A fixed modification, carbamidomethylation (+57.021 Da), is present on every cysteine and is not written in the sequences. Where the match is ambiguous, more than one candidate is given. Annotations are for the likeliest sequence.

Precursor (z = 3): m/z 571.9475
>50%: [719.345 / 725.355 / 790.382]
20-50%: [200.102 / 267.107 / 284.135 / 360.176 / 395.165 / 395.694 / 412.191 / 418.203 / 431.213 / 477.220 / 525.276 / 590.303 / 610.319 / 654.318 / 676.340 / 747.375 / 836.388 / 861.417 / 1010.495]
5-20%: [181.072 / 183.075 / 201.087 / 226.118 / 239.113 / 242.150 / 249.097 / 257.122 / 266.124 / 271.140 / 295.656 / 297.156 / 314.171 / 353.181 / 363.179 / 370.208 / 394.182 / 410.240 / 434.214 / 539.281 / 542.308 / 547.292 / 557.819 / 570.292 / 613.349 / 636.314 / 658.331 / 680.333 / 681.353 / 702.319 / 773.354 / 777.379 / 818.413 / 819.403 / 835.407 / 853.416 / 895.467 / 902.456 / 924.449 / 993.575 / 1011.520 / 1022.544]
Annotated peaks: 284.135 (y2 +QH), 412.191 (y3 +Q), 525.276 (y4 +L), 654.318 (y5 +E), 725.355 (y6 +A), 363.179 (y6++), 853.416 (y7 +Q), 924.449 (y8 +A), 181.072 (b1 +(carb)-H), 477.220 (b4 +PQA), 239.113 (b4++), 590.303 (b5 +L), 295.656 (b5++), 719.345 (b6 +E), 360.176 (b6++), 790.382 (b7 +A), 395.694 (b7++), 861.417 (b8 +A), 431.213 (b8++), 266.124 (y2-H2O), 267.107 (y2-NH3), 394.182 (y3-H2O), 395.165 (y3-NH3), 636.314 (y5-H2O), 835.407 (y7-H2O), 836.388 (y7-NH3), 418.203 (y7-H2O++), 702.319 (b6-NH3), 773.354 (b7-NH3), 183.075 (int(EA-H2O)), 200.102 (int(QA)), 201.087 (int(EA)), 226.118 (int(PQ)), 242.150 (int(LQ)), 257.122 (int(QQ)), 271.140 (int(AAQ)), 297.156 (int(PQA)), 314.171 (int(ALE)), 370.208 (int(LQQ)), 410.240 (int(PQAL)), 539.281 (int(PQALE)), 610.319 (int(PQALEA))
Putative peptide: (carb)-HPQALEAAQAELQQH
Conf.: 0.99
Alternatives: none found
Mods: carbamylation on the N-terminus
Elemental formula: C72H112N24O25
Theoretical neutral mass: 1712.8230 Da
Precursor mass error: -1.4 ppm
Share of listed intensity explained: 78%
Bonds covered: 11 of 14
Protein: Fatty acid synthase (FASN, P49327)
Species: Homo sapiens
Residues the ladder does not order: P2-A4, Q14-H15

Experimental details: Sample origin: Homo sapiens. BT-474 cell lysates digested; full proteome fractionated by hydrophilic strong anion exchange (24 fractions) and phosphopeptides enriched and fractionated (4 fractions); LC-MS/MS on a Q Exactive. The sample: strain: BT-474; material: cultured breast cancer cells; extract: full proteome, hydrophilic strong anion exchange fractionation; fraction: 13. Acquired with HCD fragmentation.